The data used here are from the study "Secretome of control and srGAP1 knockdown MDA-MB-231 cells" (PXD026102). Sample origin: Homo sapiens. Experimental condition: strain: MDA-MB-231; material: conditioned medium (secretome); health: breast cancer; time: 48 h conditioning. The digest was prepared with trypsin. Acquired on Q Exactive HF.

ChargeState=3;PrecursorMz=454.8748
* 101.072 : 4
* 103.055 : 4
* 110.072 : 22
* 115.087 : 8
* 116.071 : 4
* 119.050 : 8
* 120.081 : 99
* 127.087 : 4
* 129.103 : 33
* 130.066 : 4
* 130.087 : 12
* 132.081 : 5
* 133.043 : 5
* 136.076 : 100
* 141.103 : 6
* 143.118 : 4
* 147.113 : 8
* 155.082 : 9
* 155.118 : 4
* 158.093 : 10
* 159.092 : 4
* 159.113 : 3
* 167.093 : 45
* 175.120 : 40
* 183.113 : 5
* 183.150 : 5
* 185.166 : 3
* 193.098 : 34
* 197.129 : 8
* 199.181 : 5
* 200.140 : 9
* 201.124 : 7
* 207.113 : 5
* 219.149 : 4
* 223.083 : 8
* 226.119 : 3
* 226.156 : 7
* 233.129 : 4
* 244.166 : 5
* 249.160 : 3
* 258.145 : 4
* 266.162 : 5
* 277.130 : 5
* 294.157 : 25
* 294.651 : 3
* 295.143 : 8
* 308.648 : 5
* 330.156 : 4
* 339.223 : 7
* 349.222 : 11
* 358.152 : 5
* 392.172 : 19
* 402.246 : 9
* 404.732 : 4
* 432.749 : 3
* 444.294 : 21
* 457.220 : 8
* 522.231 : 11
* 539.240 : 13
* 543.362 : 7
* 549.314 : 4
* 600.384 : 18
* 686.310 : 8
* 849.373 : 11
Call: GYVH[Carbamidomethyl]YFFGC[Carbamidomethyl]R, 0.70
Neutral mass: 1361.603 Da
What each peak is: 110.072 is imm(H), 120.081 is imm(F), 133.043 is imm(C(cam)), 136.076 is imm(Y), 158.093 is y1-NH3, 175.120 is y1, 193.098 is a2, 266.162 is internal VH[Carbamidomethyl]-CO, 294.157 is internal VH[Carbamidomethyl], 295.143 is internal FF, 330.156 is internal H[Carbamidomethyl]Y-CO, 358.152 is internal H[Carbamidomethyl]Y, 392.172 is y3, 457.220 is internal YVH[Carbamidomethyl], 522.231 is y7^2, 539.240 is y4, 686.310 is y5, 849.373 is y6